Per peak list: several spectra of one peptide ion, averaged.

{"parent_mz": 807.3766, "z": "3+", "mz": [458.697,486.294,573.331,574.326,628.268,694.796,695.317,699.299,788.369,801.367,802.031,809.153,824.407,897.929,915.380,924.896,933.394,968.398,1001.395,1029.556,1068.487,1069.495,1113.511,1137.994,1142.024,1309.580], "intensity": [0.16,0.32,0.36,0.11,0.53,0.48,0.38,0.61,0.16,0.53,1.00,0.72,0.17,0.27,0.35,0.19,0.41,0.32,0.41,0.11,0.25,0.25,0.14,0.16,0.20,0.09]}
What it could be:
- HFDDIAFSVFETDEGHSPNKK 90%
Modified residues: none
Theoretical neutral mass: 2419.1081 Da
Matched peaks: 699.299 b6, 628.268 b5, 801.367 p-H2O^3, 933.394 b8, 573.331 y5, 915.380 b8-H2O, 486.294 y4, 1068.487 y19^2, 1142.024 y20^2, 574.326 y5 iso1

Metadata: Organism(s): Zea mays. The spectra were recorded with CID fragmentation.